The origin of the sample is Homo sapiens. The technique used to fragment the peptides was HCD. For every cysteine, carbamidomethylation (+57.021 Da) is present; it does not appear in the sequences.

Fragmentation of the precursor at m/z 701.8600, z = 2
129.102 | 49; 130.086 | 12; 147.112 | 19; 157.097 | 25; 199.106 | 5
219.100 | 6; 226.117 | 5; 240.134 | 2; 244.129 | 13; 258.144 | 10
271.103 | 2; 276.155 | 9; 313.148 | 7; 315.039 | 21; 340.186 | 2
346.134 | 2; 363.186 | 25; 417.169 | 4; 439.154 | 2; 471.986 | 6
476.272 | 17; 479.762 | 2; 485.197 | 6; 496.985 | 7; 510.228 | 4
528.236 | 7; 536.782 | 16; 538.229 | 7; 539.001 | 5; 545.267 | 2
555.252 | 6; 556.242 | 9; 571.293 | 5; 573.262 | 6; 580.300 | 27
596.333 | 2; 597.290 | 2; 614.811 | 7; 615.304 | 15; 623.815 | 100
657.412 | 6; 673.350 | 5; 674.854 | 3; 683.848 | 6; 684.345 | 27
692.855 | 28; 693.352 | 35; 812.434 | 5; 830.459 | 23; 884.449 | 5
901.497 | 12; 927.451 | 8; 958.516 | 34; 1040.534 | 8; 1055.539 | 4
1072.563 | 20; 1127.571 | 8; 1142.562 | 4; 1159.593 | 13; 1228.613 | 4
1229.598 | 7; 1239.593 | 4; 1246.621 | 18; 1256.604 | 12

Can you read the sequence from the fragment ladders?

Precursor m/z 701.8600, charge 2+, neutral mass 1401.705 Da.

y-ion ladder, read starting at the C-terminus, from H2O plus a proton (19.018):
y1 147.112: +128.094 = K
y2 276.155: +129.043 = E
y3 363.186: +87.031 = S
y4 476.272: +113.086 = L/I
y 830.459: +354.187 = a gap, not read here
y 901.497: +71.038 = A
y 958.516: +57.019 = G
y 1072.563: +114.047 = N
y 1159.593: +87.030 = S
y 1246.621: +87.028 = S
Subtract the last y ion from the whole peptide (MH+): 156.09 = a gap consistent with R, or G + V

b ions read from the N-terminal end; the starting point is a proton (1.007):
b 157.097: +156.090 = a gap consistent with R, or G + V
b 244.129: +87.032 = S
b 573.262: +329.133 = a gap, not read here
b 927.451: +354.189 = a gap, not read here
b 1040.534: +113.083 = L/I
b 1127.571: +87.037 = S
b 1256.604: +129.033 = E
From the last b ion to the whole peptide (MH+ - H2O): 128.10 = K

The steps fix {156.090}SSNGA{354.189}LSEK, where a mass stands for residues that they leave open. L = Leu or Ile.

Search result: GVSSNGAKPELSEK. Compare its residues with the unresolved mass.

156.090: GV, 156.090 by calculation
354.189: KPE, 354.190 by calculation
Its calculated mass is 1401.710 Da, and the precursor gives 1401.705.

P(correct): 0.99
What each peak is:
  147.112 y1
  276.155 y2
  363.186 y3
  476.272 y4
  830.459 y7
  901.497 y8
  958.516 y9
  479.762 y9^2
  1072.563 y10
  536.782 y10^2
  1159.593 y11
  580.300 y11^2
  1246.621 y12
  623.815 y12^2
  673.350 y13^2
  157.097 b2
  244.129 b3
  573.262 b7
  927.451 b10
  1040.534 b11
  1127.571 b12
  1256.604 b13
  130.086 y1-17
  258.144 y2-18
  1055.539 y10-17
  1142.562 y11-17
  571.293 y11-18^2
  1228.613 y12-18
  1229.598 y12-17
  614.811 y12-18^2
  615.304 y12-17^2
  226.117 b3-18
  313.148 b4-18
  485.197 b6-17
  555.252 b7-18
  1239.593 b13-17
  129.102 a2
  545.267 a7
  692.855 parent-18^2
  693.352 parent-17^2
  340.186 PEL internal
  346.134 SSNG internal